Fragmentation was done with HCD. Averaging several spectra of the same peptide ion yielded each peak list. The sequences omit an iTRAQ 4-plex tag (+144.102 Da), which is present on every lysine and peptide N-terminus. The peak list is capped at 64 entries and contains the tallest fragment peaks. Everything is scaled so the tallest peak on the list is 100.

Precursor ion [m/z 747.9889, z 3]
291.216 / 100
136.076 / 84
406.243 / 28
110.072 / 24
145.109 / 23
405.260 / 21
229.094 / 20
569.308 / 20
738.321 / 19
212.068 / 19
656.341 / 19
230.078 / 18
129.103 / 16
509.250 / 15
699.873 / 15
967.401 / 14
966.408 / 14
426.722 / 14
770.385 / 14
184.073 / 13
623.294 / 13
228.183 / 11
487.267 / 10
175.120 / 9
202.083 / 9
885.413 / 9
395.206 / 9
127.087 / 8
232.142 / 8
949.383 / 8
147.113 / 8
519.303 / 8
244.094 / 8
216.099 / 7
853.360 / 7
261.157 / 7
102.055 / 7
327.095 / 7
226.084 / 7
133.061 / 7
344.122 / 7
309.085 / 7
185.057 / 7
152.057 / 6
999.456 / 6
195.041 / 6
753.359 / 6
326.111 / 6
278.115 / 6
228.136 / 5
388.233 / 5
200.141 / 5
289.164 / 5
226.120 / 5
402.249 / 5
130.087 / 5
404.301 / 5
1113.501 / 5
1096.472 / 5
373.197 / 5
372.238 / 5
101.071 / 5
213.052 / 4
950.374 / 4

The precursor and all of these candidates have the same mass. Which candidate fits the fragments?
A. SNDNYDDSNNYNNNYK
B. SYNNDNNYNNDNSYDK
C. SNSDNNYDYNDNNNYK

B; SYNNDNNYNNDNSYDK. b and y ions matched to peaks: 4 for A, 14 for B and 2 for C.

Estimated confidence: 99%
Annotated peaks: 291.216 y1; 406.243 y2; 569.308 y3; 656.341 y4; 770.385 y5; 885.413 y6; 999.456 y7; 1113.501 y8; 232.142 b1; 395.206 b2; 509.250 b3; 623.294 b4; 738.321 b5; 966.408 b7; 388.233 y2-18; 753.359 y5-17; 1096.472 y8-17; 949.383 b7-17; 184.073 internal NS-18; 202.083 internal NS; 229.094 internal NN; 230.078 internal ND; 278.115 internal YN; 344.122 internal NND; 136.076 immonium Y; 145.109 cleaved tag; 950.374 b7-17 isotope; 967.401 b7 isotope